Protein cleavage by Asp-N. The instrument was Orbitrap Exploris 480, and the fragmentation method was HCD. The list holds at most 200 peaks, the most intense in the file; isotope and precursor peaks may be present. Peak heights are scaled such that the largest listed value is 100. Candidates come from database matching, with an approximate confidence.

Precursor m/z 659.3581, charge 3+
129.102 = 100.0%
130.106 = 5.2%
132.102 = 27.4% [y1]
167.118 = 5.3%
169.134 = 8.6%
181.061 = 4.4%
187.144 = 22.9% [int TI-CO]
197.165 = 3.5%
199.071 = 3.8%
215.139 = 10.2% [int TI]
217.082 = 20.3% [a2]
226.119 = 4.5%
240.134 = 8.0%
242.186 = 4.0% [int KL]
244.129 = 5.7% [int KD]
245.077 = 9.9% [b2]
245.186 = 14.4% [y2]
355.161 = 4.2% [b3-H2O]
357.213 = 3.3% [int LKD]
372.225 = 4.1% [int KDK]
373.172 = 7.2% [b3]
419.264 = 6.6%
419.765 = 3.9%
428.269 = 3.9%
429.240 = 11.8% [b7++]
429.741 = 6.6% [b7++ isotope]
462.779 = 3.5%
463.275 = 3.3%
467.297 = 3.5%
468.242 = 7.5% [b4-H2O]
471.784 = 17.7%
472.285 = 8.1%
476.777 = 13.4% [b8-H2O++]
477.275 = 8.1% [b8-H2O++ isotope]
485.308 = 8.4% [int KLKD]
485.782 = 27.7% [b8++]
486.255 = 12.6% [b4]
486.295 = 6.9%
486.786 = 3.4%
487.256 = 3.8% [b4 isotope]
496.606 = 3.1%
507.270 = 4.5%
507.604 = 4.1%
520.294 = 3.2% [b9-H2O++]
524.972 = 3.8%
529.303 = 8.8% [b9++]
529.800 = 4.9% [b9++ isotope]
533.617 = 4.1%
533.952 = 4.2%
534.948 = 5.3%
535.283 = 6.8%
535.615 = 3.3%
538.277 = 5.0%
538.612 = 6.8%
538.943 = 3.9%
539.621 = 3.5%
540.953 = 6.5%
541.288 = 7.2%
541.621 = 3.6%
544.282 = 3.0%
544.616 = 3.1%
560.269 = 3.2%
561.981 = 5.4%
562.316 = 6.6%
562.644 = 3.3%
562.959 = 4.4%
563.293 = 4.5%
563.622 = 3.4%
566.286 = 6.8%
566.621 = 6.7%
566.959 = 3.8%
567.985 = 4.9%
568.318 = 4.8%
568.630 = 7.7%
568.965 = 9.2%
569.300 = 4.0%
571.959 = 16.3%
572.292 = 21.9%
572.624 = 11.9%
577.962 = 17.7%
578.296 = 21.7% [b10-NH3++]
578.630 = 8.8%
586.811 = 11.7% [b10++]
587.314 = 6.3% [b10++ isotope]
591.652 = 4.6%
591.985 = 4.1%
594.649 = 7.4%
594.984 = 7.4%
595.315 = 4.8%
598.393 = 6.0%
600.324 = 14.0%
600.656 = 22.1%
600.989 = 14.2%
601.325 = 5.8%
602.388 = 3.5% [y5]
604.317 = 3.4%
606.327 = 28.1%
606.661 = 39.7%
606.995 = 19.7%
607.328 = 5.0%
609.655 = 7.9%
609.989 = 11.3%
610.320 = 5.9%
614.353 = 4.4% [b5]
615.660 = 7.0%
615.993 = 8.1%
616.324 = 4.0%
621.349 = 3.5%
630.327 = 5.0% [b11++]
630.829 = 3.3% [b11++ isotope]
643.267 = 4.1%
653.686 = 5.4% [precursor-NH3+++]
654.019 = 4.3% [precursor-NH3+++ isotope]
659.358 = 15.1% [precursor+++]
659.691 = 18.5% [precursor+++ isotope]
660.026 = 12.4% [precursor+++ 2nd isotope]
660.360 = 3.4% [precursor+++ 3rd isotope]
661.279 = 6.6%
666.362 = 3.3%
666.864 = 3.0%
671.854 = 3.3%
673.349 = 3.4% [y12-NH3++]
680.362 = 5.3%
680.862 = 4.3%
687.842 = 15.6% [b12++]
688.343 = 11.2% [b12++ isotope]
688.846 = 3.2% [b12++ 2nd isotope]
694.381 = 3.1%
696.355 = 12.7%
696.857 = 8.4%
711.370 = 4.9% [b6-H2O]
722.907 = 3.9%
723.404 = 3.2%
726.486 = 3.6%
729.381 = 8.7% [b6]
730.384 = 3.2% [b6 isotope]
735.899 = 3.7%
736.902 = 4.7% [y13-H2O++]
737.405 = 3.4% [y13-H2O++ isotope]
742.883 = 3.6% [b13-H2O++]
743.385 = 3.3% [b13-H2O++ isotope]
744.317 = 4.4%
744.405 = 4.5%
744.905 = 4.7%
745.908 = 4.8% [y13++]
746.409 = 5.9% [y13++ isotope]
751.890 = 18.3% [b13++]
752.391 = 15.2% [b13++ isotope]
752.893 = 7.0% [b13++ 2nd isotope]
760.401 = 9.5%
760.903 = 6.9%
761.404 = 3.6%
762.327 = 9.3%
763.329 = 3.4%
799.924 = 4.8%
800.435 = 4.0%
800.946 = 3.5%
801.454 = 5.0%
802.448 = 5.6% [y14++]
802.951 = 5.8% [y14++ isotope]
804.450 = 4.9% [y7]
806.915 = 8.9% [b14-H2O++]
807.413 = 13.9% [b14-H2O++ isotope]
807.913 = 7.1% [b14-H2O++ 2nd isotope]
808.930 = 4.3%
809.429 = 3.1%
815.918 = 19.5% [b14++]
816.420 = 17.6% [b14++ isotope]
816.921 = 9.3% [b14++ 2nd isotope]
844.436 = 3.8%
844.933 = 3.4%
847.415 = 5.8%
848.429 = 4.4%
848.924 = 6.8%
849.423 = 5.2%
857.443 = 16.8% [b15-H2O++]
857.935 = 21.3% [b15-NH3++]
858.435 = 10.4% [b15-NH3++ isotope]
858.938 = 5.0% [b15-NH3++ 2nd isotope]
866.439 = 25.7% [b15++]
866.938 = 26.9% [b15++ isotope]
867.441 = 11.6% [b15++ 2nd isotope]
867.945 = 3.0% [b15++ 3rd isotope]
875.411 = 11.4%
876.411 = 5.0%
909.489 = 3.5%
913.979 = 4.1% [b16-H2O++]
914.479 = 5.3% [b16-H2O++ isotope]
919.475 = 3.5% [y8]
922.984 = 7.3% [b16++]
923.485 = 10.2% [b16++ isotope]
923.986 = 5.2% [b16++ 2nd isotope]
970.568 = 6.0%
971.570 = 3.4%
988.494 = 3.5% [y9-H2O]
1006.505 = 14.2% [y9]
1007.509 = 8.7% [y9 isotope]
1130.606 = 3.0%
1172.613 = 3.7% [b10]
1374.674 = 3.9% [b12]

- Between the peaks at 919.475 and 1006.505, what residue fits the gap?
  The observed gap, 87.030, agrees with the residue mass of serine (S), 87.032.

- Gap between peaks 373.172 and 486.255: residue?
  The spacing of 113.083 matches leucine or isoleucine (L/I), whose residue mass is 113.084.

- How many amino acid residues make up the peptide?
  17 residues.

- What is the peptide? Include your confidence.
  DEKLKDKISDSDKQTIL
Chance of being right: 0.99
Lower-ranked matches: -

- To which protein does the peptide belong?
  Heat shock 70 kDa protein cognate 4 (LOC113506423, A0A7E5WY23), residues 557 to 573 (other genes whose proteins hold it: 2).

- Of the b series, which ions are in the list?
  b2, b3, b4, b5, b6, b7, b8, b9, b10, b11, b12, b13, b14, b15 and b16.